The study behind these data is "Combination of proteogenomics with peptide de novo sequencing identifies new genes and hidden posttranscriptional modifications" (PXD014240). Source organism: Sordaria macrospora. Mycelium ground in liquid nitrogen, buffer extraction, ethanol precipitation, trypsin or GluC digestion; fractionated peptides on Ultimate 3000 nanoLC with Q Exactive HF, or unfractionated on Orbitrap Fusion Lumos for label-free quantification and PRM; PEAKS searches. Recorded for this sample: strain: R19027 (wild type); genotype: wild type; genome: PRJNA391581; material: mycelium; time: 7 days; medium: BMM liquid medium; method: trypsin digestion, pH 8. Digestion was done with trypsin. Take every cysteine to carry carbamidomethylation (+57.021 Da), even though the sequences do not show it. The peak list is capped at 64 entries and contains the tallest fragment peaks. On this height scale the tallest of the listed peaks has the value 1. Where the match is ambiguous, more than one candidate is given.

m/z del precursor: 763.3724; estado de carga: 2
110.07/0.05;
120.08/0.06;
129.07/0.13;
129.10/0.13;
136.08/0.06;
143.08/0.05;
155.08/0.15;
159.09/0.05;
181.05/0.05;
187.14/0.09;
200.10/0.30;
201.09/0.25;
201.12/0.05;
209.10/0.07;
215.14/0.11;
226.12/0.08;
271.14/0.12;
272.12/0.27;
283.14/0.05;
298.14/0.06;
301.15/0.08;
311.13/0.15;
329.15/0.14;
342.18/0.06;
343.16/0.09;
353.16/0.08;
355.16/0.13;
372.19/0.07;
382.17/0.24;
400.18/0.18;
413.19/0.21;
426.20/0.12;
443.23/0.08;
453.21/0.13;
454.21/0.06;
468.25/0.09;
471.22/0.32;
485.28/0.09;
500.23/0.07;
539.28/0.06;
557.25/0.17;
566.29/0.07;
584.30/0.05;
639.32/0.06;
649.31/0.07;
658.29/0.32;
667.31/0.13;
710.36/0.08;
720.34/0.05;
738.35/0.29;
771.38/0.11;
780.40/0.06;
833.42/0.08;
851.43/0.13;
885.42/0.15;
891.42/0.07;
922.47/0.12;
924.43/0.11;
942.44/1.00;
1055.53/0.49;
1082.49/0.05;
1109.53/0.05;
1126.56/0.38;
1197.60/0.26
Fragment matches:
110.07 → immonium H
129.07 → b(2)+
143.08 → int(AA)
159.09 → immonium W
187.14 → int(IT-CO)
200.10 → b(3)+
201.09 → int(AE)
209.10 → int(HA)
215.14 → int(IT)
272.12 → int(AAE)
301.15 → a(4)+
311.13 → b(4)-H2O+
329.15 → b(4)+
343.16 → int(AAEA)
353.16 → int(GSHA)
372.19 → a(5)+
382.17 → b(5)-H2O+
400.18 → b(5)+
413.19 → y(3)+
443.23 → a(6)+
453.21 → b(6)-H2O+
471.22 → b(6)+
500.23 → y(4)+
557.25 → y(5)+
566.29 → b(7)-H2O+
584.30 → b(7)+
658.29 → y(6)+
771.38 → y(7)+
885.42 → y(8)+
924.43 → y(9)-H2O+
942.44 → y(9)+
1055.53 → y(10)+
1109.53 → y(11)-NH3+
1126.56 → y(11)+
1197.60 → y(12)+
Suggested sequence: GAAEAAIGNITGSHAW, high
Modifications: none
Elemental formula: C66H100N20O22
Calculated mass: 1524.7321 Da
Mass error: -1.2 ppm
From protein: Uncharacterized protein (SMACR_03041, A0A8S8ZVW5)
Taxon: Sordaria macrospora
Measured neutral mass: 1524.730 Da
Termini: one end was not made by the enzyme
Order taken from the database: G1-A2, H14-W16